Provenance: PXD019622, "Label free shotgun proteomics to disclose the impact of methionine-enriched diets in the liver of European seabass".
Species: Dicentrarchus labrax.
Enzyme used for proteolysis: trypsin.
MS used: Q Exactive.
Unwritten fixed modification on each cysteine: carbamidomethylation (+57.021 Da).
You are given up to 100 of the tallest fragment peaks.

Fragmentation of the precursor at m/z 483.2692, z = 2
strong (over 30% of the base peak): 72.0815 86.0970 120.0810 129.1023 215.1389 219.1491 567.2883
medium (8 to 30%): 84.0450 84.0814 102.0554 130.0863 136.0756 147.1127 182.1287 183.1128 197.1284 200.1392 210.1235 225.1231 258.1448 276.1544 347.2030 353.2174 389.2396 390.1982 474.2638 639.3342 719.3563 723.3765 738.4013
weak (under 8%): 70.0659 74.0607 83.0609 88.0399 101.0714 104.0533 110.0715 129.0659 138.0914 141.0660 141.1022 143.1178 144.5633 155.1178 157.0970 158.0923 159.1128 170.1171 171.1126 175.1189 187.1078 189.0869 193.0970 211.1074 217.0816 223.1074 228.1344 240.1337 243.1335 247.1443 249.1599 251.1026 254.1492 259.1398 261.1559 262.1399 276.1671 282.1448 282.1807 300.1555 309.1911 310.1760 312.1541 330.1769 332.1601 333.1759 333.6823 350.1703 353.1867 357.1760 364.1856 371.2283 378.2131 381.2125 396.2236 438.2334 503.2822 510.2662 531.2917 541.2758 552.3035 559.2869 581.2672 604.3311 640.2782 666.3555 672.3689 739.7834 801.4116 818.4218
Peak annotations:
mz,ion
72.0815,V immonium
129.1023,y1-H2O
86.0970,L/I immonium
147.1127,y1
639.3342,y5
200.1392,a2
474.2638,precursor-H2O^2+
130.0863,y1-NH3
258.1448,y2-H2O
84.0814,K-NH3 immonium
84.0450,E-H2O immonium
136.0756,Y immonium
102.0554,E immonium
210.1235,b2-H2O
276.1544,y2
738.4013,y6
389.2396,y3
552.3035,y4
101.0714,a1
309.1911,b3-H2O
396.2236,b4-H2O
228.1344,b2
559.2869,b5-H2O
364.1856,int(SYL)
211.1074,b2-NH3
332.1601,int(VSY-H2O)
672.3689,b6-H2O
310.1760,b3-NH3
350.1703,int(VSY)
371.2283,y3-H2O
801.4116,b7-H2O
Best match: QVVSYLEK
ID confidence: 0.99
Modifications: none
Chemical formula: C44H72N10O14
Theoretical neutral mass: 964.5229 Da
Error: +0.9 ppm
Bond coverage: 6 of 7
Order not shown by the fragments: Q1-V2
Likely co-fragmented peptide: ELGVGYATR, 2+, precursor 483.26. Ions: y1 175.1189, b2 243.1335, y2 276.1671, b3 300.1555, y3 347.2030, y4 510.2662, y5 567.2883, y6 666.3555, y7 723.3765